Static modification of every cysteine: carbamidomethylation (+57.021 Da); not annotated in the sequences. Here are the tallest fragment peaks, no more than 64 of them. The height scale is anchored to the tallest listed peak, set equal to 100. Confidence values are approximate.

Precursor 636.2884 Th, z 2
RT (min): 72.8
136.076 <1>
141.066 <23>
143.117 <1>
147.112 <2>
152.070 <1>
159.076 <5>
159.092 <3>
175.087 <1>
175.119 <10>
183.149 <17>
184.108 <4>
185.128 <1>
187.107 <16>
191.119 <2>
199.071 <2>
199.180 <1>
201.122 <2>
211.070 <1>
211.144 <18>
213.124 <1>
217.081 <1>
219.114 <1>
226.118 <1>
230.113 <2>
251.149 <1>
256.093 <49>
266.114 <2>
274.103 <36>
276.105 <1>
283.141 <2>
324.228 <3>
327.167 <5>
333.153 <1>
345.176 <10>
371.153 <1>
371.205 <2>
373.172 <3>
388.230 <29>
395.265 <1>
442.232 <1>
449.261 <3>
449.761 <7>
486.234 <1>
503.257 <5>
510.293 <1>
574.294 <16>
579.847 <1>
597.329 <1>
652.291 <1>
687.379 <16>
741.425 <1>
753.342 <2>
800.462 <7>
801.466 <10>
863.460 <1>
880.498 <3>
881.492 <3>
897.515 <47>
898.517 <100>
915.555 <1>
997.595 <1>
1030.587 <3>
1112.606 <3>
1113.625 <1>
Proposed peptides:
#1 FANWTGDDFAK (prob. 90%)
Modified residues: none
Calculated monoisotopic mass: 1270.5619 Da
Mass error: +0.3 ppm
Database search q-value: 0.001
Protein: 2,3,4,5-tetrahydropyridine-2,6-dicarboxylate N-succinyltransferase (dapD, Q1LNH0)
Observed mass: 1270.562 Da
Residues the ladder does not order: F1-A2, G6-A10
Interpreted peaks: 159.092 is Imm-W, 147.112 is y1, 753.342 is y7, 191.119 is a2, 201.122 is y2-NH3, 652.291 is y6, 219.114 is b2, 333.153 is b3
Probably co-isolated: GTDVPLIADGGVR/2 at m/z 635.34, with 159.076 is b2, 175.119 is y1, 274.103 is b3, 373.172 is b4, 388.230 is y4, 503.257 is y5, 574.294 is y6, 687.379 is y7, 800.462 is y8, 897.515 is y9

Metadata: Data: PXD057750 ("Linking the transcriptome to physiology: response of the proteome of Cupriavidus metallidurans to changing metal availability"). Species of origin: Cupriavidus metallidurans CH34. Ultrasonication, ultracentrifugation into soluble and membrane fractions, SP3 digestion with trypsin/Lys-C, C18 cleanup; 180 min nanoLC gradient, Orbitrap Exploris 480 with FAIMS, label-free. Experimental condition: medium: Tris-buffered mineral salt medium with sodium gluconate. The digesting enzyme was trypsin. The spectra come from Orbitrap Exploris 480, and fragmentation was by HCD.